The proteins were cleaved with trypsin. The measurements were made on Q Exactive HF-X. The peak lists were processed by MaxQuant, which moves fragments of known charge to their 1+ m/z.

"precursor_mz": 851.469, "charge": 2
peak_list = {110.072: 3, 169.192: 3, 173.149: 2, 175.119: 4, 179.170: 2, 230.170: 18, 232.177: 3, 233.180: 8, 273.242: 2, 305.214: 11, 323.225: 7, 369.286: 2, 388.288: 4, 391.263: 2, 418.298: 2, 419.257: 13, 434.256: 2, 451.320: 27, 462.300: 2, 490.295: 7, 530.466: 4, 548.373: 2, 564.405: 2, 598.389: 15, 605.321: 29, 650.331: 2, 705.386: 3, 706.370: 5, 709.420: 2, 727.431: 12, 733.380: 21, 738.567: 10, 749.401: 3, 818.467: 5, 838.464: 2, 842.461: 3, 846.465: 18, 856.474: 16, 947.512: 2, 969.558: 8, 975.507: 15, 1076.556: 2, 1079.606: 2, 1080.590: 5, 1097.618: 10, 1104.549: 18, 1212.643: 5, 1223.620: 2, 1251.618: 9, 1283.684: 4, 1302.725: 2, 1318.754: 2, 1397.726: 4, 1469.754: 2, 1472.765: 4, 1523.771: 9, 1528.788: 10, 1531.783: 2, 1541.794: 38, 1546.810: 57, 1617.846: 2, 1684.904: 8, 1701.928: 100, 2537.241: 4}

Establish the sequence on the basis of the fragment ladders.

Precursor (2+) at m/z 851.469: neutral mass 1700.923 Da.

For the y series, read from the C-terminus and start from water plus a proton (19.018):
y1 451.320: +432.302 = K(+304.21)
y2 598.389: +147.069 = F
y3 727.431: +129.042 = E
y4 856.474: +129.043 = E
y5 969.558: +113.084 = L/I
y6 1097.618: +128.060 = Q
y7 1212.643: +115.025 = D
y8 1283.684: +71.041 = A
Subtract the last y ion from the whole peptide (MH+): 418.25 = N with the terminal +304.21

b series, reading in from the N-terminus, initial value a proton (1.007):
b1 419.257: +418.250 = N with the terminal +304.21
b2 490.295: +71.038 = A
b3 605.321: +115.026 = D
b4 733.380: +128.059 = Q
b5 846.465: +113.085 = L/I
b6 975.507: +129.042 = E
b7 1104.549: +129.042 = E
b8 1251.618: +147.069 = F
MH+ less water exceeds the last b ion by 432.30, corresponding to K(+304.21)

The match is the peptide [+304.2071]-NADQIEEFK[+304.2071]. Its calculated mass is 1700.923 Da. These steps cannot tell L from I.

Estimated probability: 99%
Peaks accounted for:
451.320: y1
598.389: y2
727.431: y3
856.474: y4
969.558: y5
1097.618: y6
1212.643: y7
1283.684: y8
419.257: b1
490.295: b2
605.321: b3
733.380: b4
846.465: b5
975.507: b6
1104.549: b7
1251.618: b8
709.420: y3-H2O
838.464: y4-H2O
1079.606: y6-H2O
1080.590: y6-NH3
391.263: a1
462.300: a2
705.386: a4
818.467: a5
947.512: a6
1076.556: a7
1223.620: a8
842.461: p-H2O^2+
1701.928: p
305.214: intact tag